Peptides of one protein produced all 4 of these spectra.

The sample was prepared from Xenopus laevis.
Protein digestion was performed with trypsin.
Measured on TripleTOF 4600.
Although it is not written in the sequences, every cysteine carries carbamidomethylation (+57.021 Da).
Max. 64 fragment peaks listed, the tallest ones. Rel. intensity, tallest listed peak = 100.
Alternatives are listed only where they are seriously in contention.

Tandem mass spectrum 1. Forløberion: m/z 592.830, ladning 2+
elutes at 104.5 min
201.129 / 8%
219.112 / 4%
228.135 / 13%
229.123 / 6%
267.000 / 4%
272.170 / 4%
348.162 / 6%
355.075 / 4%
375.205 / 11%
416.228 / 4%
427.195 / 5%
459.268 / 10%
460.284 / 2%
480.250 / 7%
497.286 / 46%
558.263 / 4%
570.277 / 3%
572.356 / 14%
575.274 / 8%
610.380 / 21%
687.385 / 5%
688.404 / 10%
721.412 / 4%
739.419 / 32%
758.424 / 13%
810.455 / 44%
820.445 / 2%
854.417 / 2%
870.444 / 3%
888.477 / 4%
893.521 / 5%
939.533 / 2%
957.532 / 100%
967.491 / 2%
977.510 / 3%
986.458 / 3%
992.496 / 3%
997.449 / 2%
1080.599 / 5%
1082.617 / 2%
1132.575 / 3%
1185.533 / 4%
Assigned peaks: y8 = 957.532, y4 = 497.286, y7 = 810.455, y6 = 739.419, y5 = 610.380, b2 = 228.135, b3 = 375.205, b5 = 575.274, y4-NH3 = 480.250, int. FA = 219.112, y2 = 272.170, b5-NH3 = 558.263, y6-H2O = 721.412
Candidate: NIFAEIPQPR (prob. 99%)

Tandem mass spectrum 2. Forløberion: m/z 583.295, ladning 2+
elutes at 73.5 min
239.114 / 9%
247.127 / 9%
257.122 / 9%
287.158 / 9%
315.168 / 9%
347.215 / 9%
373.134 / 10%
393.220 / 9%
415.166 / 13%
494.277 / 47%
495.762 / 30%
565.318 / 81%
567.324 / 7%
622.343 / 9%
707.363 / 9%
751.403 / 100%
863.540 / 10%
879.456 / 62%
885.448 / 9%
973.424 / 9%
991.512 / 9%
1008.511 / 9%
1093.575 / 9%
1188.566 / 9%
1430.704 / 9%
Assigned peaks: y6 = 751.403, y5 = 565.318, y7 = 879.456, y4 = 494.277, y3 = 393.220
Candidate: SAQQWATFAR (prob. 99%)

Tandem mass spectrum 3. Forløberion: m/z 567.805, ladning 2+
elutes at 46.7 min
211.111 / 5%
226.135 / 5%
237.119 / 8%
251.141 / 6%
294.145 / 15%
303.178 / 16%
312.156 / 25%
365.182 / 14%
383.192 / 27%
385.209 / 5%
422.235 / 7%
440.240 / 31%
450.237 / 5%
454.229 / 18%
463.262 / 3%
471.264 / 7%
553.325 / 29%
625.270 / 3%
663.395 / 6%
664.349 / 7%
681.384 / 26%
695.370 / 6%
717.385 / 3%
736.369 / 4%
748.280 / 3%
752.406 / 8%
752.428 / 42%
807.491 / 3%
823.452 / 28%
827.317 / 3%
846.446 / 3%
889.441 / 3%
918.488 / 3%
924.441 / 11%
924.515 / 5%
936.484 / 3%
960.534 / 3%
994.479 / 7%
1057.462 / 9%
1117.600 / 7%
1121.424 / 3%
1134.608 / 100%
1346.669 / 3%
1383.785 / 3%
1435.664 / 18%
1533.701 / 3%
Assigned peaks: prec = 1134.608, y3 = 440.240, y4 = 553.325, y7 = 823.452, b4 = 383.192, y5 = 681.384, b3 = 312.156, b5 = 454.229, y2 = 303.178, b3-H2O = 294.145, b4-H2O = 365.182, y6 = 752.406, y5-NH3 = 664.349, b7 = 695.370, b2 = 211.111, y8 = 924.515
Candidate: (-17.03)-QVTAAQLHQR (prob. 99%)

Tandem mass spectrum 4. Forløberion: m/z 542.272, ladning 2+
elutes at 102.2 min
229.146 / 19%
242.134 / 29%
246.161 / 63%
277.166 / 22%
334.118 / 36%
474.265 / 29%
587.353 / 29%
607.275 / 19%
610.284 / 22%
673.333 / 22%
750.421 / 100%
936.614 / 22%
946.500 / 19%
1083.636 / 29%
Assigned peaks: y6 = 750.421, y2 = 246.161, b2 = 334.118, y5 = 587.353, y4 = 474.265
Candidate: M(+15.99)WYLIDAR (prob. 98%)

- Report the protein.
  Large ribosomal subunit protein uL13m (mrpl13.S, Q5M780).

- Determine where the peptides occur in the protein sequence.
  SAQQWATFAR (7-16), MWYLIDAR (17-24), QVTAAQLHQR (89-98), NIFAEIPQPR (140-149).

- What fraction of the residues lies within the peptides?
  38/179 residues (21%).